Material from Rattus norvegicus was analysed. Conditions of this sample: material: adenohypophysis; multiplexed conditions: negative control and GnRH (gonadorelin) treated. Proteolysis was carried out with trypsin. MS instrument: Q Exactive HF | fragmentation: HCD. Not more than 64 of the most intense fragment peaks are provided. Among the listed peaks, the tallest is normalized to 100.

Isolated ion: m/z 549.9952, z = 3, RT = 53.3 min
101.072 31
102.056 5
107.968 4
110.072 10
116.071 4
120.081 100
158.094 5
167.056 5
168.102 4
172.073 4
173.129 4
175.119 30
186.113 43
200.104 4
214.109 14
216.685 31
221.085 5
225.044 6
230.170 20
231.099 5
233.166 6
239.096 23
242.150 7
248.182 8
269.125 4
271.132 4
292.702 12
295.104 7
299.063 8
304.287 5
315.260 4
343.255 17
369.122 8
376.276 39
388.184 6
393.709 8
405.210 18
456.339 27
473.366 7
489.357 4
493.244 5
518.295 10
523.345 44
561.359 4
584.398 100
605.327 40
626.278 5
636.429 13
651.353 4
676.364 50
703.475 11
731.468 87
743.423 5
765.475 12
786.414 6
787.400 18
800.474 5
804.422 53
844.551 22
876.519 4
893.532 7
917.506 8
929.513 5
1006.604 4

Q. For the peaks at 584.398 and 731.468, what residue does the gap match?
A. It works out to 147.070, which fits phenylalanine (F) (residue mass 147.068).

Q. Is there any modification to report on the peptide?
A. Yes, modified as follows: a TMT 6/10/11-plex tag on the N-terminus.

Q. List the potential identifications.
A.
* [+229.1629]-LIQFLQASITER (almost certain, 99%)

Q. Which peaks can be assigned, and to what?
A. [(101.07, "immonium Q"), (102.06, "immonium E"), (120.08, "immonium F"), (158.09, "y1-NH3+"), (175.12, "y1+"), (200.10, "internal QA"), (230.17, "intact tag"), (231.10, "internal TE"), (242.15, "internal IQ"), (315.26, "a1+"), (343.26, "b1+"), (388.18, "y3-NH3+"), (393.71, "y7-H2O++"), (405.21, "y3+"), (456.34, "b2+"), (518.30, "y4+"), (584.40, "b3+"), (605.33, "y5+"), (676.36, "y6+"), (703.48, "a4+"), (731.47, "b4+"), (786.41, "y7-H2O+"), (787.40, "y7-NH3+"), (804.42, "y7+"), (844.55, "b5+"), (917.51, "y8+")]

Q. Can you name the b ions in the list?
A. b1, b2, b3, b4 and b5.

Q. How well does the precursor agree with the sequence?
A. Error in ppm: +4.8 (calculated m/z 549.9926).

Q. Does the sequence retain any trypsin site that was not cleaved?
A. It has none.

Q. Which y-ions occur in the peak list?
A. y1, y3, y4, y5, y6, y7 and y8.